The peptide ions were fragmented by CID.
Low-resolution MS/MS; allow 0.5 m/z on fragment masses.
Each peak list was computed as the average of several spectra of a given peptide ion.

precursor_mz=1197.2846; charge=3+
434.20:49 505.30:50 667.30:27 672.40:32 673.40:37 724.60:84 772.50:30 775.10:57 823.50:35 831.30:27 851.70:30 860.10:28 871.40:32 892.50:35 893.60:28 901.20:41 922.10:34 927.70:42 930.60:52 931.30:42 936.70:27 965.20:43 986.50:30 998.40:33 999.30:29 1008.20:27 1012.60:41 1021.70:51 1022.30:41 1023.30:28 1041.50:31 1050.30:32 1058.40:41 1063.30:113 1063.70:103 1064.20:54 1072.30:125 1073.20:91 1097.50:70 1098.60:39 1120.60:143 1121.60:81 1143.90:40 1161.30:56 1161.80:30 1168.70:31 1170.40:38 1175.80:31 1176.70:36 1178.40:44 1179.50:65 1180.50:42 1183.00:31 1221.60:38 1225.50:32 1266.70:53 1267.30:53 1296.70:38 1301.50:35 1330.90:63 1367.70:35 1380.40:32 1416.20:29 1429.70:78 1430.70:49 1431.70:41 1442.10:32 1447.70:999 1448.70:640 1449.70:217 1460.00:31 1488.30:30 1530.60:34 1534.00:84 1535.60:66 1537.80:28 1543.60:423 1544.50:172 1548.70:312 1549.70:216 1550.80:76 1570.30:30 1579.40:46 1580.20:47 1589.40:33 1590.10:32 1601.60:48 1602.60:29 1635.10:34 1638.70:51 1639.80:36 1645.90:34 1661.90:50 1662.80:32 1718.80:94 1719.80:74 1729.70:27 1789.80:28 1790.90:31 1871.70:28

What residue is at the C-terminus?
It is lysine (K).

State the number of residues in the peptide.
It has 34 residues.

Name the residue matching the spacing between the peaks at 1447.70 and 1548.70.
The residue mass of threonine (T) is 101.05, which matches the gap of 101.00.

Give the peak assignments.
y7 (823.50), y11 (1221.60), y13 (1447.70), y13 2+ (724.60), y14 (1548.70), y15 (1661.90), y16 (1718.80), y17 (1789.80), y24 2+ (1266.70), y26 2+ (1380.40), y30 2+ (1543.60), b3 (434.20), b8 (831.30), b10 (1058.40), b15 (1601.60), b16 (1729.70), b18 (1871.70), b21 2+ (1072.30), b31 2+ (1589.40), y13-H2O (1429.70), b21-H2O 2+ or b21-NH3 2+ (1063.30), y10 or b22 2+ (1120.60), y13 isotope (1448.70), y14 isotope (1549.70), b15 isotope (1602.60), y15 isotope (1662.80), y16 isotope (1719.80), y17 isotope (1790.90)

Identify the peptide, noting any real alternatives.
#1 C(cam)C(cam)LAPASAVKFPEAVQAAGLTPETPAEILALEHK, 0.99

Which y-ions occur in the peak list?
y7, y11, y13, y14, y15, y16, y17, y24, y26 and y30.

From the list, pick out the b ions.
b3, b8, b10, b15, b16, b18, b21 and b31.

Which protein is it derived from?
Threonine synthase-like 2 (Thnsl2, Q5M7T9), residues 415 to 448.